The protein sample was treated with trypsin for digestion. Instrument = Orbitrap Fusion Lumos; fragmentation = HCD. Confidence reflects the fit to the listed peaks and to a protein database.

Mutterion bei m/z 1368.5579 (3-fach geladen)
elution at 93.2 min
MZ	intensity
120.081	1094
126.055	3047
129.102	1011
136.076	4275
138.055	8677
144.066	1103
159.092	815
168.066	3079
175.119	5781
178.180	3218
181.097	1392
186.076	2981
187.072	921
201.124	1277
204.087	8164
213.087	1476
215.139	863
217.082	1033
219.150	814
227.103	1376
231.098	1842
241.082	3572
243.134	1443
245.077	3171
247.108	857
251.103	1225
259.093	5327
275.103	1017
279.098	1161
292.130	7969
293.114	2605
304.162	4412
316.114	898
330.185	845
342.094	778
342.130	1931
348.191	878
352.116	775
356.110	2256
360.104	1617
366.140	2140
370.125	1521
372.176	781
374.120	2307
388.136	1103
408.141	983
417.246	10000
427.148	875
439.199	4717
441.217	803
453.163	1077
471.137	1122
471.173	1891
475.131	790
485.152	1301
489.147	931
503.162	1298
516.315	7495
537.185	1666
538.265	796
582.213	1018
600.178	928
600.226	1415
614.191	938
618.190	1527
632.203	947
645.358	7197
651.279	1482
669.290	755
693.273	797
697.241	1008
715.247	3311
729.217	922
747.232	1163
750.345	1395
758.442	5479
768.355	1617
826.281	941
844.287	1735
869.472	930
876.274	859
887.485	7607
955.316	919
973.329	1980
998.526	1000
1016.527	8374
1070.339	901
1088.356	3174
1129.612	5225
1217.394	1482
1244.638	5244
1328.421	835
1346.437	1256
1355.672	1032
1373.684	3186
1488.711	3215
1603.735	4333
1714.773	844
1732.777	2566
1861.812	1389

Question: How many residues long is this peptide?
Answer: Number of residues: 33.

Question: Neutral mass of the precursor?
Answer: 4102.652 Da = 3 × (m/z − 1.00728).

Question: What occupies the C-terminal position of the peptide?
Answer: Arginine [R].

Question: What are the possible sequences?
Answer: YQFVTEPEDEEDEEDEEEEEDDEDLEELEVLER 99%

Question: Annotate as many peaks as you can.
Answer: 175.119 y1, 304.162 y2, 417.246 y3, 516.315 y4, 645.358 y5, 758.442 y6, 887.485 y7, 1016.527 y8, 1129.612 y9, 1244.638 y10, 1373.684 y11, 1488.711 y12, 1603.735 y13, 1732.777 y14, 1861.812 y15, 292.130 b2, 439.199 b3, 538.265 b4, 768.355 b6, 869.472 y7-H2O, 998.526 y8-H2O, 1355.672 y11-H2O, 1714.773 y14-H2O, 275.103 b2-NH3, 750.345 b6-H2O, 201.124 internal VT, 213.087 internal TE-H2O, 215.139 internal LE-CO, 217.082 internal ED-CO, 227.103 internal EP, 231.098 internal TE, 241.082 internal EE-H2O, 243.134 internal LE, 245.077 internal ED, 259.093 internal EE, 330.185 internal FVT-H2O, 342.094 internal EDD-H2O, 342.130 internal PED, 348.191 internal FVT, 356.110 internal EDE-H2O, 360.104 internal EDD, 370.125 internal EEE-H2O, 372.176 internal LEE, 374.120 internal EDE, 388.136 internal EEE, 471.173 internal EPED, 475.131 internal DDED, 489.147 internal DEED, 503.162 internal EDEE, 715.247 internal PEDEED, 120.081 immonium F, 136.076 immonium Y

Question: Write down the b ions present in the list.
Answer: b2, b3, b4 and b6.